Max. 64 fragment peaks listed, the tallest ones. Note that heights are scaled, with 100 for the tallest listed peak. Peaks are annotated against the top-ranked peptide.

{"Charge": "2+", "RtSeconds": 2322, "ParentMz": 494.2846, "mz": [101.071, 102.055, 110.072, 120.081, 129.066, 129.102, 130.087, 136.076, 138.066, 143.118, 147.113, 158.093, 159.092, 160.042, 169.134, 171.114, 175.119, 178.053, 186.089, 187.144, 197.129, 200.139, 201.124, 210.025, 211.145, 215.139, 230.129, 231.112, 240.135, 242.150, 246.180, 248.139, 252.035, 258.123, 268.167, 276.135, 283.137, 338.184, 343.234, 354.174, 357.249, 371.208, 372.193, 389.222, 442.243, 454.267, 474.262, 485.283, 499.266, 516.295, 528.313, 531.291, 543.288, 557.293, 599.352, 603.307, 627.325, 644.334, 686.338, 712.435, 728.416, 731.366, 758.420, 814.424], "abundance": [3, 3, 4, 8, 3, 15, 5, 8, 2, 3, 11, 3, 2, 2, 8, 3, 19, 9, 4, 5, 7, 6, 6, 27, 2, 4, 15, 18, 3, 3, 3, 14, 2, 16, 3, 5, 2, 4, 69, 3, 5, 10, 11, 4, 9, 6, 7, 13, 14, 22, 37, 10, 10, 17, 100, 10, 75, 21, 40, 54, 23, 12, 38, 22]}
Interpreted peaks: y1 +K at 147.113, y2 +V at 246.180, y3 +P at 343.234, y5 +GQ at 528.313, y6 +A at 599.352, y7 +I at 712.435, b2 +QF at 276.135, b3 +I at 389.222, y1-H2O at 129.102, y1-NH3 at 130.087, y4-NH3 at 454.267, b2-H2O at 258.123, b3-H2O at 371.208, b3-NH3 at 372.193, b4-H2O at 442.243, b5-H2O at 499.266, b6-H2O at 627.325, a1 at 101.071, a2 at 248.139, precursor-H2O++ at 485.283, int AG at 129.066, int GQ-CO at 158.093, int PV-CO at 169.134, int GQ at 186.089, int PV at 197.129, int IAG at 242.150, F immonium at 120.081
Best match: QFIAGQPVK
Match confidence: 0.99
Next best: none
Molecular formula: C46H74N12O12
Monoisotopic mass: 986.5549 Da
Precursor mass error: -0.3 ppm
Explained intensity: 57%
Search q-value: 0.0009
Species: Chlamydomonas reinhardtii
Precursor neutral mass: 986.555 Da

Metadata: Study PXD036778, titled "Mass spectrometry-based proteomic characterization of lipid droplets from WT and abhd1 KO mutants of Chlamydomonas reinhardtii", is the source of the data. The sample under study is from Chlamydomonas reinhardtii. Conditions of this sample: material: isolated lipid droplets; treatment: nitrogen starvation; genotype: abhd1-1 knockout. enzyme=trypsin. Measurements were performed with Q Exactive HF as the instrument.